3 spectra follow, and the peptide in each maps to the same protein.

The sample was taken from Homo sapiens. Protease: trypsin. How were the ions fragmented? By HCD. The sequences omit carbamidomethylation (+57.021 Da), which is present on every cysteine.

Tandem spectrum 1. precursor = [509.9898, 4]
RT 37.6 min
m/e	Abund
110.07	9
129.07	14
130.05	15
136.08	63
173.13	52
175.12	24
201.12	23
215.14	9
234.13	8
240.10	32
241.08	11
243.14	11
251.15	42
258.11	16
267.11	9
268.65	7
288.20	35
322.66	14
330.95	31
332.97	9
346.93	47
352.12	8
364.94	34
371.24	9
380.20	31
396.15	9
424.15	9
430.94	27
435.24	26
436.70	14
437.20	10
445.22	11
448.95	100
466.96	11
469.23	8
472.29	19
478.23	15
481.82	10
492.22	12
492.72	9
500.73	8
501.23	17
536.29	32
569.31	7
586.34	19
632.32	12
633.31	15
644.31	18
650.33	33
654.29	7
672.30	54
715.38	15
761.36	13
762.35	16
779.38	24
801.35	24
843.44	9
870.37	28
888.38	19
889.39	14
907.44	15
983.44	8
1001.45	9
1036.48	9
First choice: LHEEYESLEQENTM(+15.99)LR (confident, 99%)
Peak annotations: {"110.07": "H immonium", "136.08": "Y immonium", "173.13": "internal SL-CO", "175.12": "y1", "201.12": "internal SL", "215.14": "internal LE-CO", "240.10": "internal EQ-H2O", "243.14": "internal LE", "251.15": "b2", "258.11": "internal EQ", "267.11": "internal HE", "268.65": "y4++", "288.20": "y2", "371.24": "y3-CH4SO", "380.20": "b3", "396.15": "internal HEE", "435.24": "y3", "445.22": "y7-H2O++", "472.29": "y4-CH4SO", "536.29": "y4", "586.34": "y5-CH4SO", "632.32": "y5-H2O", "633.31": "y5-NH3", "644.31": "a5", "650.33": "y5", "654.29": "b5-H2O", "672.30": "b5", "715.38": "y6-CH4SO", "761.36": "y6-H2O", "762.35": "y6-NH3", "779.38": "y6", "801.35": "b6", "870.37": "b7-H2O", "888.38": "b7", "907.44": "y7", "1036.48": "y8"}

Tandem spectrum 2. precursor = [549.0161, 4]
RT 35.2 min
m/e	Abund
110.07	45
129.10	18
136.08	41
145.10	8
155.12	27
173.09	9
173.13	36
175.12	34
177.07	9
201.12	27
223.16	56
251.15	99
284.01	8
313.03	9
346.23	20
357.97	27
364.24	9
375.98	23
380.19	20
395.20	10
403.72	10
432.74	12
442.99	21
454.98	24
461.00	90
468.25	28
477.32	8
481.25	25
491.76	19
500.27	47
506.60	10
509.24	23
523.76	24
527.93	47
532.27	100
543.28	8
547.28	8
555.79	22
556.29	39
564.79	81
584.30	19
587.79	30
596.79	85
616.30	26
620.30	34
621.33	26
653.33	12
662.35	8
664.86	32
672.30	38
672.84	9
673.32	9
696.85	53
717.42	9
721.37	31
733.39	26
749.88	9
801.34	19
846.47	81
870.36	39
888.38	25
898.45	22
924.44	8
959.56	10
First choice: LHEEYESLEQENTM(+15.99)LRR (confident, 99%)
Peak annotations: {"110.07": "H immonium", "136.08": "Y immonium", "173.13": "internal SL-CO", "175.12": "y1", "201.12": "internal SL", "223.16": "a2", "251.15": "b2", "380.19": "b3", "403.72": "y6++", "468.25": "y7++", "500.27": "y8-CH4SO++", "509.24": "b4", "523.76": "y8-NH3++", "532.27": "y8++", "564.79": "y9-CH4SO++", "587.79": "y9-H2O++", "596.79": "y9++", "621.33": "y10-CH4SO++", "653.33": "y10++", "672.30": "b5", "696.85": "y11++", "801.34": "b6", "870.36": "b7-H2O", "888.38": "b7"}

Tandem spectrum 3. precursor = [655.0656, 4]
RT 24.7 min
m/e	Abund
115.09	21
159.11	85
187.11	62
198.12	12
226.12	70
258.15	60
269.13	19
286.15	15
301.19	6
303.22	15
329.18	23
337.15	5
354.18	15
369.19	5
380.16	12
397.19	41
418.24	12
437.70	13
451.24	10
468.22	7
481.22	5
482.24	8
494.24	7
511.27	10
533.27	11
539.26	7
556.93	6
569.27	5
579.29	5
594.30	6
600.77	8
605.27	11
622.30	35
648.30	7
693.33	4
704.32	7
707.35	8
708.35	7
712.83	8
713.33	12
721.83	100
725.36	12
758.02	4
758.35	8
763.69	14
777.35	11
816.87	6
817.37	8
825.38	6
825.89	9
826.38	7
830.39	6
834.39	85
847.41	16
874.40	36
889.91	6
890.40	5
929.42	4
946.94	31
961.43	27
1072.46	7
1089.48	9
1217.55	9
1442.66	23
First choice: SVAAPGNQPQPQPQQQSPEDDDRK (confident, 99%)
Peak annotations: {"159.11": "a2", "187.11": "b2", "198.12": "internal QP-CO", "226.12": "internal QP", "258.15": "b3", "269.13": "internal PGN", "301.19": "a4", "303.22": "y2", "329.18": "b4", "354.18": "internal QPQ", "397.19": "internal PGNQ", "418.24": "y3", "437.70": "y7++", "468.22": "internal NQPQ", "481.22": "y8++", "482.24": "internal QPQQ", "494.24": "internal PGNQP", "533.27": "y4", "569.27": "internal PQQQS", "579.29": "b7-H2O", "600.77": "y10-NH3++", "622.30": "internal PGNQPQ", "648.30": "y5", "707.35": "b8-H2O", "712.83": "y12-H2O++", "713.33": "y12-NH3++", "721.83": "y12++", "725.36": "b8", "763.69": "y20+++", "777.35": "y6", "825.38": "y14-H2O++", "825.89": "y14-H2O++ isotope", "834.39": "y14++", "874.40": "y7", "889.91": "y15-NH3++", "946.94": "y16++", "961.43": "y8", "1072.46": "y9-NH3", "1089.48": "y9", "1217.55": "y10", "1442.66": "y12"}

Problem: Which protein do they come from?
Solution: Basic leucine zipper transcriptional factor ATF-like 3 (BATF3, Q9NR55).

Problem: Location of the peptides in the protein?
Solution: SVAAPGNQPQPQPQQQSPEDDDRK (15-38), LHEEYESLEQENTMLR (63-78), LHEEYESLEQENTMLRR (63-79).

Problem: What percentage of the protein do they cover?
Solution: 41 out of 127 residues (32%).